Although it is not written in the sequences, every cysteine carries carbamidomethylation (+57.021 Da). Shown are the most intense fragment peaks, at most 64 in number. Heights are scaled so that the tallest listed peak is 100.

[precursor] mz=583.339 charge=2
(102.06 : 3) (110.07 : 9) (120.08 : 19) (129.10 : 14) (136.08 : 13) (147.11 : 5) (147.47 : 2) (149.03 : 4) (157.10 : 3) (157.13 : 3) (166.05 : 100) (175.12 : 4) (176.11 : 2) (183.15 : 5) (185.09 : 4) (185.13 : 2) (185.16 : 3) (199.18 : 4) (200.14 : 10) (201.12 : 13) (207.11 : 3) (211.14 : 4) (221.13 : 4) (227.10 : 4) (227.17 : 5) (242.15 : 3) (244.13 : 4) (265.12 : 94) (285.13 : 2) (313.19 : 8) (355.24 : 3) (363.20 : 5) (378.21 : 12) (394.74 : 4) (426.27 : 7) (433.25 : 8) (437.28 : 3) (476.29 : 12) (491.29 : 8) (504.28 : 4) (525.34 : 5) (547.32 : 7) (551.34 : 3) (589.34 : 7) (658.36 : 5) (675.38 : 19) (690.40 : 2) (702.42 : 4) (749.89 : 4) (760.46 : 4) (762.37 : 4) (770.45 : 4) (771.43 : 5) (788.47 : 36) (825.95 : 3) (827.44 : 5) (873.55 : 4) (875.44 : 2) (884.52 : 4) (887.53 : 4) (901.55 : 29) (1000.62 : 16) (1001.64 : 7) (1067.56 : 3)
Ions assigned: y1 +M[Oxidation] (166.05), y2 +V (265.12), y3 +I (378.21), y4 +I (491.29), b2 +AK (200.14), b3 +Y (363.20), b5 +LA (547.32), b6 +Q (675.38), b7 +I (788.47), b7^2+ (394.74), b8 +I (901.55), b9 +V (1000.62), y1-CH4SO (102.06), y2-CH4SO (201.12), b6-NH3 (658.36), b7-NH3 (771.43), b8-NH3 (884.52), a7 (760.46), a8 (873.55), prec-CH4SO^2+ (551.34), internal LA-CO (157.13), internal LA (185.13), internal II-CO (199.18), internal II (227.17), internal QI (242.15), internal LAQ (313.19), internal QII (355.24), internal LAQI (426.27), internal KYLA (476.29), Y immonium (136.08)
Best match: AKYLAQIIVM[Oxidation], probability 99%
Modified residues: oxidation on M10 | Formula: C54H92N12O14S | Bonds covered: 7 of 9 | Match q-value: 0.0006

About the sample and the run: Experimental condition: run type: standard; material: synthetic tryptic peptide pool. Fragment spectra were generated by HCD and measured on Orbitrap Fusion ETD. No biological sample was used; the peptides were synthesised.